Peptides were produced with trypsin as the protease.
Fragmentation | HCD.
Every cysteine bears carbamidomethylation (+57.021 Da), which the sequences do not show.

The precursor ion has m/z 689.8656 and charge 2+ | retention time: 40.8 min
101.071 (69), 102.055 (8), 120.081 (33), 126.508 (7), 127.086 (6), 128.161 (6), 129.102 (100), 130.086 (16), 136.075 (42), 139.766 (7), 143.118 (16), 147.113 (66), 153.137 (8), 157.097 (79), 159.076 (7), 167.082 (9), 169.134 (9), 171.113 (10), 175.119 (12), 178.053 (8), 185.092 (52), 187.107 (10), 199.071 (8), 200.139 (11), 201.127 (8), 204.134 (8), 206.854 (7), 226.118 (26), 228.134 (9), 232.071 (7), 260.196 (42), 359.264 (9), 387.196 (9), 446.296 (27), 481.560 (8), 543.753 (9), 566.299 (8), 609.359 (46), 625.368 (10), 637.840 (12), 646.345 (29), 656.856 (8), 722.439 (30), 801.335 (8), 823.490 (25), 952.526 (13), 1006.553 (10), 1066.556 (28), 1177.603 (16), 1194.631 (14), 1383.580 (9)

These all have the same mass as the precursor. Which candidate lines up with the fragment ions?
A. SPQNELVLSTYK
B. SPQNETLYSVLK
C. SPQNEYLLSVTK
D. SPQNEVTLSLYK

Option B. Tally of matched b and y ions: 6 for A, 11 for B, 6 for C and 6 for D.

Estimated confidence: 0.99
Peak labels:
immonium Q	101.071
immonium E	102.055
y1-H2O	129.102
y1-NH3	130.086
immonium Y	136.075
y1	147.113
a2	157.097
b2-H2O	167.082
b2	185.092
internal SV	187.107
internal PQ	226.118
y2	260.196
y3	359.264
y4	446.296
y5	609.359
y11++	646.345
y6	722.439
y7	823.490
y8	952.526
y10-NH3	1177.603
y10	1194.631